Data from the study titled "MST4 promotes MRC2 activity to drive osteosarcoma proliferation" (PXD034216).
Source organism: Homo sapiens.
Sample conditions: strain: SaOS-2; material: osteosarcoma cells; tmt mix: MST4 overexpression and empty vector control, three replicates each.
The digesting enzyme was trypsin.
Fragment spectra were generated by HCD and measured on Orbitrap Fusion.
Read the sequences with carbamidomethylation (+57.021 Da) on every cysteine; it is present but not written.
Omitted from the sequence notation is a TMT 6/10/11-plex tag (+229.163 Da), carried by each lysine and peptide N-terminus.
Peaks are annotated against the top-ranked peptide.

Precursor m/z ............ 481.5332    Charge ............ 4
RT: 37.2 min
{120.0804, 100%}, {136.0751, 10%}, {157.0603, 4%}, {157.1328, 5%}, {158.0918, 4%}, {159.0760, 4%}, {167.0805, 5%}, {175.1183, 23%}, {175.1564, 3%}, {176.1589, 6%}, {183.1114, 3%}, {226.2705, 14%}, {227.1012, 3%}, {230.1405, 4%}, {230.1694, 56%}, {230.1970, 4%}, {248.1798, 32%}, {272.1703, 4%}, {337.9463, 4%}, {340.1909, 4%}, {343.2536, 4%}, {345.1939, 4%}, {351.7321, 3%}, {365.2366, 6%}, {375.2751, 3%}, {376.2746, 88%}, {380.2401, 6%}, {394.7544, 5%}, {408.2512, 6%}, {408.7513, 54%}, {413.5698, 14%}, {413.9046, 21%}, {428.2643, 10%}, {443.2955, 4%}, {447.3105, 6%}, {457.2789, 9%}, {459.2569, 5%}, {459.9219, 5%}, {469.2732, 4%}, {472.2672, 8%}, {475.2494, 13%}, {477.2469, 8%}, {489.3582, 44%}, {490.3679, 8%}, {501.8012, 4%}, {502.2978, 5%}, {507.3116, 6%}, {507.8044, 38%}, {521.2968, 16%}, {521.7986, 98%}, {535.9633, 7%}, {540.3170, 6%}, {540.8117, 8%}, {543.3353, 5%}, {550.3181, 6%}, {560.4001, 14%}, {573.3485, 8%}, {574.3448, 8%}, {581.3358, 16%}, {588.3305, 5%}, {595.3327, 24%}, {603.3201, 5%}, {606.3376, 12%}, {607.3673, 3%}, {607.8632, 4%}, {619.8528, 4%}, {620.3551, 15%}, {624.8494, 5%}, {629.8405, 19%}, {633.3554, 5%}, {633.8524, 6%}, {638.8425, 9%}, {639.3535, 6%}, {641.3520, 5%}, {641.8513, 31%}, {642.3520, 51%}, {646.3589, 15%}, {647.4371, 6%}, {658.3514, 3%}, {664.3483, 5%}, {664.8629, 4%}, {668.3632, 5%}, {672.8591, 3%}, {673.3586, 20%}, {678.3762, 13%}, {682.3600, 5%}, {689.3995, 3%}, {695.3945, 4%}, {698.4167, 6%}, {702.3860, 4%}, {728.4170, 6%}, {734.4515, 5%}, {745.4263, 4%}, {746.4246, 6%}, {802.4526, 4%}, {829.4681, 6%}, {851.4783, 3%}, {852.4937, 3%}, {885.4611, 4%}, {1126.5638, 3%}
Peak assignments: 376.2746 [y1 +K], 489.3582 [y2 +L], 560.4001 [y3 +A], 647.4371 [y4 +S], 734.4515 [y5 +S], 345.1939 [b1 +D], 351.7321 [b2^2 +K], 380.2401 [b3^2 +G], 408.7513 [b4^2 +G], 457.2789 [b5^2 +P], 521.7986 [b6^2 +E], 595.3327 [b7^2 +F], 638.8425 [b8^2 +S], 682.3600 [b9^2 +S], 629.8405 [b8-H2O^2], 673.3586 [b9-H2O^2], 159.0760 [internal-SA], 227.1012 [internal-PE], 120.0804 [immonium F], 230.1694 [intact tag]
Matches: {"DKGGPEFSSALK": 0.99}
Calculated monoisotopic mass: 1922.1082 Da
From protein: Protein AATF (AATF, Q9NY61)
Location: 265-276
Organism: Homo sapiens
Order taken from the database: none